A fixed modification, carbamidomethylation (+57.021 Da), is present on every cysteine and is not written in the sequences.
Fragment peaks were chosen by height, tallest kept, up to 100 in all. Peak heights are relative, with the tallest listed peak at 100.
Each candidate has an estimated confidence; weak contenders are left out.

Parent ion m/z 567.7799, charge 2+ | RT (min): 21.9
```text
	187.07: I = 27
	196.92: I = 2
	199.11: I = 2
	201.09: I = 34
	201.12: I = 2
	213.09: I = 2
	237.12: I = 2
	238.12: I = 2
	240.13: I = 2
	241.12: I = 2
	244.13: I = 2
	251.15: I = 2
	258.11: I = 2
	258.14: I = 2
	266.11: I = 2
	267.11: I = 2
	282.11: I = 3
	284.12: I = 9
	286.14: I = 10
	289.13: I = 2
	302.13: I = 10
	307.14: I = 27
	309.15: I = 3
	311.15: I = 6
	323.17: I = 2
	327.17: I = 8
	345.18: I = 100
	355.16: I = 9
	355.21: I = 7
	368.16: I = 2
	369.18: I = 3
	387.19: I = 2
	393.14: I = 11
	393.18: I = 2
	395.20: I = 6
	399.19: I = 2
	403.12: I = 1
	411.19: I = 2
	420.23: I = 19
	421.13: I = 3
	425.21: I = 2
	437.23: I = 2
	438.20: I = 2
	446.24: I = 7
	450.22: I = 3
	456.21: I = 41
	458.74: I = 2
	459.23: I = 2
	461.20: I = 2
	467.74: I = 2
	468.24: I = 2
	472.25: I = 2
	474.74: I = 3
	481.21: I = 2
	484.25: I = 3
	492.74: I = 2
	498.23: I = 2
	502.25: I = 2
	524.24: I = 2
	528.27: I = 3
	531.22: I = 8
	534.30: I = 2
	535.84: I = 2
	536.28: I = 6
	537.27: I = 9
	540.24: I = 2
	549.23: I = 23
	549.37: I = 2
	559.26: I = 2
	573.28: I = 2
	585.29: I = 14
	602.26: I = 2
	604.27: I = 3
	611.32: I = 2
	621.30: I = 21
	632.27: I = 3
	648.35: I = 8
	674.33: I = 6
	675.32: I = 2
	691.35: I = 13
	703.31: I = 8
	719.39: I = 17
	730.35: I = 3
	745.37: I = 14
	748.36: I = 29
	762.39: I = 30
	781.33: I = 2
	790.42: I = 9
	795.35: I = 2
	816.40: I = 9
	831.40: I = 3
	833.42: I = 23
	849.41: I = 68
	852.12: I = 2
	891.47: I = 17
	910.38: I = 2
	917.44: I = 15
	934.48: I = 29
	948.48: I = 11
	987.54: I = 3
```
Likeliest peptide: AETAAN[Deamidated]RICK
Certainty: tentative, 60%
Not ruled out: AETAANR[Deamidated]ICK (doubtful, 25%); other (doubtful, 15%)
Too few site-determining ions to place the modification firmly.
Identified fragments for the first candidate:
b2: 201.09
internal TAA: 244.13
internal AAN[Deamidated]: 258.11
b3-H2O: 284.12
y2-H2O: 289.13
b3: 302.13
y2: 307.14
b4-H2O: 355.16
y3: 420.23
y8-H2O^2: 458.74
y8-NH3^2: 459.23
y8^2: 467.74
y8^2+i: 468.24
prec-NH3^2: 559.26
y5-NH3: 674.33
y5: 691.35
y6-NH3: 745.37
y6: 762.39
y7-NH3: 816.40
y7: 833.42
y8-NH3: 917.44
y8: 934.48
Likely also present: DAVTYTEHAK (2+), giving b2 187.07, b3 286.14, y3 355.21, b4 387.19, y4 484.25, y6 748.36, y7 849.41, y8 948.48

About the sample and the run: Species sampled: Homo sapiens. Proteolytic enzyme: trypsin. The fragments were produced by HCD.